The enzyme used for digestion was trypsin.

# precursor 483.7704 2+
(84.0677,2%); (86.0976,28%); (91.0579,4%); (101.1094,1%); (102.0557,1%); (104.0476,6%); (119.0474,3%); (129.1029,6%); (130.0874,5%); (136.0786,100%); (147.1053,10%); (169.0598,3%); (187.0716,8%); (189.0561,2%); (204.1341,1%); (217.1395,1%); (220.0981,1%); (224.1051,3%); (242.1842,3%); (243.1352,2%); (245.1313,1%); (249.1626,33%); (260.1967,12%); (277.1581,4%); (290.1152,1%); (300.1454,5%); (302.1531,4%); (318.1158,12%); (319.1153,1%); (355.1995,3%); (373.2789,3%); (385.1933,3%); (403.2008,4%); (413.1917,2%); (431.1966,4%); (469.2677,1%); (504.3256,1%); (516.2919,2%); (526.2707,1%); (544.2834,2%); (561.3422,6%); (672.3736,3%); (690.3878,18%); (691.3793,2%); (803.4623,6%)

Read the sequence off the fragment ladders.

The neutral mass of the precursor (m/z 483.7704, 2+) is 965.526 Da.

y-ion series, C-terminus onward, starting at 19.018 (water plus a proton):
y2 260.1967: +241.1789 = a gap consistent with K + L/I
y3 373.2789: +113.0822 = L/I
y4 504.3256: +131.0467 = M
y5 561.3422: +57.0166 = G
y6 690.3878: +129.0456 = E
y7 803.4623: +113.0745 = L/I
Delta (MH+ - last y): 163.07 = Y

So far the sequence reads YLEGML{241.1789}, with masses in place of the unread parts. I and L are not distinguished.

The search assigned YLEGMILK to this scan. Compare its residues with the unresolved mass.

241.1789 Da is LK, whose residues add up to 241.179.
Calculated mass 965.526 Da; observed 965.526 Da.

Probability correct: 0.99
Peak identities: 86.0976 = immonium L/I; 101.1094 = immonium K; 102.0557 = immonium E; 129.1029 = y1-H2O+; 130.0874 = y1-NH3+; 136.0786 = immonium Y; 169.0598 = int. EG-H2O; 187.0716 = int. EG; 217.1395 = int. MI-CO; 242.1842 = y2-H2O+; 243.1352 = int. LE; 245.1313 = int. MI; 249.1626 = a2+; 260.1967 = y2+; 277.1581 = b2+; 302.1531 = int. GMI; 318.1158 = int. EGM; 319.1153 = int. EGM 13C; 373.2789 = y3+; 431.1966 = int. LEGM; 504.3256 = y4+; 561.3422 = y5+; 672.3736 = y6-H2O+; 690.3878 = y6+; 691.3793 = y6+ 13C; 803.4623 = y7+